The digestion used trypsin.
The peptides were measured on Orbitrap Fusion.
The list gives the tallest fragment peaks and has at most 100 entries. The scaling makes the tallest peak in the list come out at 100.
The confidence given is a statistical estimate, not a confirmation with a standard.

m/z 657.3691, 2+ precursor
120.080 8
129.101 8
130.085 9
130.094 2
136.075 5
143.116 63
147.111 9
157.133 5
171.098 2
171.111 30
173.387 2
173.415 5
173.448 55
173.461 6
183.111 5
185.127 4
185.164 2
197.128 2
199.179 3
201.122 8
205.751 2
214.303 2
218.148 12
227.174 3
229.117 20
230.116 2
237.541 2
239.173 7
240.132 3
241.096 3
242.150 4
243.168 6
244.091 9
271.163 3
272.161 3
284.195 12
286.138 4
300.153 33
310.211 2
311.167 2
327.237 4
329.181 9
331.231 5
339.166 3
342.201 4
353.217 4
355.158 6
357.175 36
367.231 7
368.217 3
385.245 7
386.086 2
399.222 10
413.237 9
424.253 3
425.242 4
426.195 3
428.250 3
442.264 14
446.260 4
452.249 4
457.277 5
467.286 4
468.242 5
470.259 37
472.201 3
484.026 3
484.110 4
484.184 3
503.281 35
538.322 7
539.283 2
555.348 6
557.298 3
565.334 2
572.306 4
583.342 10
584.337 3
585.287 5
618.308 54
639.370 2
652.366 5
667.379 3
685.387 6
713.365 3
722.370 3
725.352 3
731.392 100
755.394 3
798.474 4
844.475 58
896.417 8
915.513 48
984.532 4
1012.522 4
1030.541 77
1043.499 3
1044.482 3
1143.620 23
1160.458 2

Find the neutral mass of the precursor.
With 1.00728 as the proton mass, (m/z − 1.00728) × 2 = 1312.724 Da.

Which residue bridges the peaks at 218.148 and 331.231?
Delta = 113.083; match: leucine or isoleucine (L/I) (residue mass 113.084).

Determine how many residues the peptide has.
13 residues in total.

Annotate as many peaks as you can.
| m/z | ion |
|---|---|
| 147.111 | y1+ +K |
| 218.148 | y2+ +A |
| 331.231 | y3+ +I |
| 446.260 | y4+ +S[Formyl] |
| 503.281 | y5+ +G |
| 618.308 | y6+ +D |
| 731.392 | y7+ +L |
| 844.475 | y8+ +I |
| 915.513 | y9+ +A |
| 1030.541 | y10+ +D |
| 1143.620 | y11+ +I |
| 572.306 | y11++ |
| 171.111 | b2+ +GI |
| 284.195 | b3+ +I |
| 399.222 | b4+ +D |
| 470.259 | b5+ +A |
| 583.342 | b6+ +I |
| 129.101 | y1-H2O+ |
| 130.085 | y1-NH3+ |
| 201.122 | y2-NH3+ |
| 428.250 | y4-H2O+ |
| 1012.522 | y10-H2O+ |
| 452.249 | b5-H2O+ |
| 565.334 | b6-H2O+ |
| 143.116 | a2+ |
| 442.264 | a5+ |
| 555.348 | a6+ |
| 157.133 | int. AI-CO |
| 185.127 | int. AI |
| 199.179 | int. II-CO |
| 227.174 | int. II |
| 229.117 | int. ID |
| 286.138 | int. LDG |
| 300.153 | int. IDA |
| 342.201 | int. IID |
| 357.175 | int. GS[Formyl]IA |
| 413.237 | int. IIDA |

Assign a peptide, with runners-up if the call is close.
1. GIIDAILDGS[Formyl]IAK	90%

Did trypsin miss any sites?
None.

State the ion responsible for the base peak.
m/z 731.392: y7+, the last 7 residues (LDGSIAK), charge 1+.